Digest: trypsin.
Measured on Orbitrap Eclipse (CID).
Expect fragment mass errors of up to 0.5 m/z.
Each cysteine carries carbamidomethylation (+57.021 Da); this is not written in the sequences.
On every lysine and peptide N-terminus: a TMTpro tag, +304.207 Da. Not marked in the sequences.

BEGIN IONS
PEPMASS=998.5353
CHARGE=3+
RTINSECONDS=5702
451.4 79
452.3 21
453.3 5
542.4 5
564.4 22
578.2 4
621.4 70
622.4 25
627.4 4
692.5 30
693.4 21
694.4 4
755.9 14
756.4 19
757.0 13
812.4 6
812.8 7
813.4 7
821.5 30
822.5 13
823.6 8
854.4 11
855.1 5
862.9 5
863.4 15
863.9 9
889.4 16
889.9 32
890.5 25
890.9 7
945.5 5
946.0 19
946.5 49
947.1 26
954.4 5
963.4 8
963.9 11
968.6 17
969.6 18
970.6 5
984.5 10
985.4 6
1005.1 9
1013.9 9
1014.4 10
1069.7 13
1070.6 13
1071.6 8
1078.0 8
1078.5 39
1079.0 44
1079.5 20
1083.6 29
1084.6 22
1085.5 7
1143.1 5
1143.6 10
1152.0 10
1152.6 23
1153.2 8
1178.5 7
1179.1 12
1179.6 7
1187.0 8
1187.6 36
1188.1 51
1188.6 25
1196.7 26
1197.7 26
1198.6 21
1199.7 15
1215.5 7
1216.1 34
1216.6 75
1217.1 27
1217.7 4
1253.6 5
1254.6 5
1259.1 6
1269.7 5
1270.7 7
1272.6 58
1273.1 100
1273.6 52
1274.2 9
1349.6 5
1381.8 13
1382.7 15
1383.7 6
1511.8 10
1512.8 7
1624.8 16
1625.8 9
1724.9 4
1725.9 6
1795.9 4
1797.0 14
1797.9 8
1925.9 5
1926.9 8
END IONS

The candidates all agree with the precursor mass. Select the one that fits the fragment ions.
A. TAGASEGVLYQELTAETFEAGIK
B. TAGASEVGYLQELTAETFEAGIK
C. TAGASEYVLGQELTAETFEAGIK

Candidate C.

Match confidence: almost certain, 99%
Peak annotations: y_1 451.4; y_1 M+1 452.3; y_2 564.4; y_3 621.4; y_3 M+1 622.4; y_4 692.5; b_12^2 755.9; b_13^2 812.4; y_5 821.5; y_5 M+1 822.5; b_14^2 863.4; b_15-18^2 889.4; y_15-18^2 947.1; y_6 968.6; b_7 984.5; b_7 M+1 985.4; b_17^2 1013.9; y_7 1069.7; b_18-18^2 or y_17-18^2 1078.0; b_8 1083.6; b_8 M+1 1084.6; b_19^2 or y_18^2 1152.0; b_20^2 1187.6; b_9 1196.7; b_21^2 1216.1; b_10 1253.6; y_21^2 1259.1; y_9 1269.7; b_22^2 1272.6; b_11 1381.8; b_14 1724.9; b_14 M+1 1725.9; b_15 1795.9